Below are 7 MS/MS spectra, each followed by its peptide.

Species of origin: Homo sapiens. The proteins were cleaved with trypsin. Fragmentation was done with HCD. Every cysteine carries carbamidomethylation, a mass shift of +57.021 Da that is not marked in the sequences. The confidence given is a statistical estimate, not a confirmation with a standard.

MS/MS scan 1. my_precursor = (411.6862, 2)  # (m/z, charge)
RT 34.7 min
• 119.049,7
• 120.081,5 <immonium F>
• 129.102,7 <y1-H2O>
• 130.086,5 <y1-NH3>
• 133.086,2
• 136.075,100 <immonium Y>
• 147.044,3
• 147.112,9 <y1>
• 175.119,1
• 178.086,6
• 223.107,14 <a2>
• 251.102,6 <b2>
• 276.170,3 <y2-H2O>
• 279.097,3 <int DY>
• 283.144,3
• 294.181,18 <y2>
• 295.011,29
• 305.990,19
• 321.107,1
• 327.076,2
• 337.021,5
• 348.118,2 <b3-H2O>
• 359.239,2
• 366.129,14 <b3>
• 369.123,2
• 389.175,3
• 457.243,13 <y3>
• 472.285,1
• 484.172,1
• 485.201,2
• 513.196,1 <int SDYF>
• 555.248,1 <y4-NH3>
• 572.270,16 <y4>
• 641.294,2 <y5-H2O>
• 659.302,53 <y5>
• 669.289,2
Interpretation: YSDYFK
Confidence: firm, 99%
Explained intensity: 75%
Taxon: Homo sapiens

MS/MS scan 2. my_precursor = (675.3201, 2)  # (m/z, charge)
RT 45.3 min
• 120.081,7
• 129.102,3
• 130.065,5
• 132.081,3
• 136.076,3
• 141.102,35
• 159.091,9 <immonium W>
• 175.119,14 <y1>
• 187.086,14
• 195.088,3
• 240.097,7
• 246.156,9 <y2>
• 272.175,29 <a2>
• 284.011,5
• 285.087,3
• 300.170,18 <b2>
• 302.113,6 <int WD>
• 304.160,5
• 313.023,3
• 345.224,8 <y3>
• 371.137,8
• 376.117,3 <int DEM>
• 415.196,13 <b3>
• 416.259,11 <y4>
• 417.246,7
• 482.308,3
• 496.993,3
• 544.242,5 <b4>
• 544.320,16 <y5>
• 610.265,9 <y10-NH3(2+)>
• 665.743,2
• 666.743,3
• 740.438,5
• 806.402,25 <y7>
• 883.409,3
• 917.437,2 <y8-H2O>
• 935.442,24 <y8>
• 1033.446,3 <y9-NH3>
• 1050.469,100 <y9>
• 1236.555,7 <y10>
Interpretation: LWDEMMQAVAR
Confidence: firm, 99%
Explained intensity: 71%
Taxon: Homo sapiens

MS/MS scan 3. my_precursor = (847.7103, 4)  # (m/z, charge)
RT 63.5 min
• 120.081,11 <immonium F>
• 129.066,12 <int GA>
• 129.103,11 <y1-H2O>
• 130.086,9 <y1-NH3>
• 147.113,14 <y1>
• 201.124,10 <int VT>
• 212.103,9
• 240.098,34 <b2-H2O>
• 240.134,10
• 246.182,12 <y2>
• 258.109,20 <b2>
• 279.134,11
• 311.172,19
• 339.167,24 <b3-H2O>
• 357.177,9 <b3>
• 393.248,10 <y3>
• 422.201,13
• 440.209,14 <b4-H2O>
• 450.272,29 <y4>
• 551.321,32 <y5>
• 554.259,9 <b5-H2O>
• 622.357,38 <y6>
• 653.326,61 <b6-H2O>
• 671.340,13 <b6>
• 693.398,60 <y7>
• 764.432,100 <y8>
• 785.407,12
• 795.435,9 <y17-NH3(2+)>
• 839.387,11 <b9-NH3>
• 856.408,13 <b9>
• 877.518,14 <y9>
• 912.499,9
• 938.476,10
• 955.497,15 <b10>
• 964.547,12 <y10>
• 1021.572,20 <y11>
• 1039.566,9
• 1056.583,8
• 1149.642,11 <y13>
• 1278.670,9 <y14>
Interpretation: EQVTNVGGAVVTGVTAVAQKTVEGAGSIAAATGFVK
Confidence: firm, 99%
Explained intensity: 85%
Taxon: Homo sapiens

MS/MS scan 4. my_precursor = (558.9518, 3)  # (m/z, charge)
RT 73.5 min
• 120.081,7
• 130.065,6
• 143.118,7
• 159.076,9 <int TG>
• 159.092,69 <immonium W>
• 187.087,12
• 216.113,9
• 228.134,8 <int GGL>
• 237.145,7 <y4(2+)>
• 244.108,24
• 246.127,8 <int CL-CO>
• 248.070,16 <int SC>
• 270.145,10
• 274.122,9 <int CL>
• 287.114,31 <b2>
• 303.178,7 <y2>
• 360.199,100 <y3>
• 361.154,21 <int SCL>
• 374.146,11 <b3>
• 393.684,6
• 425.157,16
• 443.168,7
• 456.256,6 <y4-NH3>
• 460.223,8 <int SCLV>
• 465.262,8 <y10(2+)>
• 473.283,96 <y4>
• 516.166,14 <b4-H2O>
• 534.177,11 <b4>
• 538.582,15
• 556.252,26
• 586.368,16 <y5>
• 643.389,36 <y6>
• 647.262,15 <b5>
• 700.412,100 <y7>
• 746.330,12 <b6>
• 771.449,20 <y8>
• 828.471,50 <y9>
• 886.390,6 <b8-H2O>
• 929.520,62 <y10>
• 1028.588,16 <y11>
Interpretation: [+43.0058]-GWSCLVTGAGGLLGQR
Confidence: firm, 99%
Explained intensity: 84%
Taxon: Homo sapiens

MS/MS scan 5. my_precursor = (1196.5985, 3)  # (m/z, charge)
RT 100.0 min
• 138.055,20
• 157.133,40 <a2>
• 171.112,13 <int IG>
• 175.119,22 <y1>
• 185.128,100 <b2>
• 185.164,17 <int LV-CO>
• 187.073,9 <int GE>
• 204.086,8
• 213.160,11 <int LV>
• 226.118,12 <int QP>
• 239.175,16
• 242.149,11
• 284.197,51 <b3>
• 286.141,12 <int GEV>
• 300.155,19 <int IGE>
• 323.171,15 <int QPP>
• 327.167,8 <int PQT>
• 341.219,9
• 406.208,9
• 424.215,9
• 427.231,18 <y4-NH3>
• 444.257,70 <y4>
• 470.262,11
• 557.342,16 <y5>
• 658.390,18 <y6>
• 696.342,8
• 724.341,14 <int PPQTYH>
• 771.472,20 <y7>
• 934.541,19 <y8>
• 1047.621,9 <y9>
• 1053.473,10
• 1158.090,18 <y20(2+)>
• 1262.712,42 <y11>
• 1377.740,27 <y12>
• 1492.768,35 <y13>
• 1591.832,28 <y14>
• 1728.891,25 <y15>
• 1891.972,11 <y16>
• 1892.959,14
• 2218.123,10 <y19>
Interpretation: ALVIGEVTSGGCQPPQTYHVDDTNLYLTIPTAR picked at isotope +1
Confidence: good, 90%
Explained intensity: 85%
Taxon: Homo sapiens

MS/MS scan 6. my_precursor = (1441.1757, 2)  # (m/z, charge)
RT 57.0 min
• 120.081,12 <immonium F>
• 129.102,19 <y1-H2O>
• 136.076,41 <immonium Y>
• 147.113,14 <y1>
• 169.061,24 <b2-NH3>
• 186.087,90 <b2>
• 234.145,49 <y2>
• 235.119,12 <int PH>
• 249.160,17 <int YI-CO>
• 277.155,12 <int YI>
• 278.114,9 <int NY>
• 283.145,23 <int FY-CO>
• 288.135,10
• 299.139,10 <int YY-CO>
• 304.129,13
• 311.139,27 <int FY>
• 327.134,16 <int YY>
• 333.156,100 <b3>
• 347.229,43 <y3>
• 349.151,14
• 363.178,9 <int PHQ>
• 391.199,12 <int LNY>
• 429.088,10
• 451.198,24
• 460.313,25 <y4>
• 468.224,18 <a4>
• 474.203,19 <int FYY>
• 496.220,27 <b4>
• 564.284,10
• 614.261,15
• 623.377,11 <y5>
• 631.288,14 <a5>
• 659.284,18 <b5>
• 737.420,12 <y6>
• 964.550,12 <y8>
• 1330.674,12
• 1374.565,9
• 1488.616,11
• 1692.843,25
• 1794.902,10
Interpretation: GQFYYISDDTPHQSYDNLNYILSK
Confidence: good, 90%
Explained intensity: 81%
Taxon: Homo sapiens

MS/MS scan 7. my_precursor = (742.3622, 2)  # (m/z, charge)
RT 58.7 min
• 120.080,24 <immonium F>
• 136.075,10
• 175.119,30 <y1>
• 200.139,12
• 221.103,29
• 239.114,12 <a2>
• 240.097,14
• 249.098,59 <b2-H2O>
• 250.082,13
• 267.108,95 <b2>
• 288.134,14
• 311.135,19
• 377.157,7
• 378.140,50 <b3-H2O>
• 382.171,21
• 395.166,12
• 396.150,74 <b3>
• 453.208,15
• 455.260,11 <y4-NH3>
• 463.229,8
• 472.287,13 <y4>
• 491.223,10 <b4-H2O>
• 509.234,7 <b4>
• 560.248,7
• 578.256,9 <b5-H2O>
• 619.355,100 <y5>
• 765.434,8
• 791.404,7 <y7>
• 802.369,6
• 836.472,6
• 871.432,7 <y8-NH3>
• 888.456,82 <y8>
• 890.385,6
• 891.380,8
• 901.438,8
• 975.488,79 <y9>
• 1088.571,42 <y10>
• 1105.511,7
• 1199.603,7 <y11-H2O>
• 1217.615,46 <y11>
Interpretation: EHQ[+0.9840]ISPGDFPSLR
Confidence: firm, 99%
Explained intensity: 77%
Taxon: Homo sapiens